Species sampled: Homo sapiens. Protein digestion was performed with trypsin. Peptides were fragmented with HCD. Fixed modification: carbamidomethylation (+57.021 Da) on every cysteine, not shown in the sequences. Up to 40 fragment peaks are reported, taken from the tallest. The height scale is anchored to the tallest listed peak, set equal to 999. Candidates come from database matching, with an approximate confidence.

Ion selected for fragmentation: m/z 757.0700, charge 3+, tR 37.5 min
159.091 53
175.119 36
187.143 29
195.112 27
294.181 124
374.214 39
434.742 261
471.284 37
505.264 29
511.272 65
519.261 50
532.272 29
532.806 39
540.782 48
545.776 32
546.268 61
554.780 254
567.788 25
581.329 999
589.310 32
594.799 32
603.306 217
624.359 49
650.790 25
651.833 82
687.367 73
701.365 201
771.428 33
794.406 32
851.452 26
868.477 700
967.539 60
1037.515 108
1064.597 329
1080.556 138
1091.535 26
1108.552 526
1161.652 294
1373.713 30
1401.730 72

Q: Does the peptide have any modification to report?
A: None to report.

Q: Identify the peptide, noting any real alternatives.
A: WKRPPENEAPPVPFLHAQR
How sure: 99%
Not ruled out: none

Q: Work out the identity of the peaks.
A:
y1: 175.119
y3: 374.214
y4: 511.272
y5: 624.359
y6: 771.428
y7: 868.477
y7++: 434.742
y8: 967.539
y9: 1064.597
y9++: 532.806
y10: 1161.652
y10++: 581.329
b3: 471.284
b8: 1037.515
b8++: 519.261
b9: 1108.552
b9++: 554.780
b10++: 603.306
b11++: 651.833
b12: 1401.730
b12++: 701.365
y14-NH3++: 794.406
b9-NH3: 1091.535
b9-H2O++: 545.776
b9-NH3++: 546.268
b10-NH3++: 594.799
a9: 1080.556
PP internal: 195.112
PPV internal: 294.181
immonium W: 159.091

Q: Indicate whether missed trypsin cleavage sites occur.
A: Missed sites: 1, after K2.

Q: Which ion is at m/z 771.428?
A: m/z: 771.428 | Ion: y6 | Description: the last 6 residues (FLHAQR), charge 1+

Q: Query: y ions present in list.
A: y1, y3, y4, y5, y6, y7, y8, y9 and y10.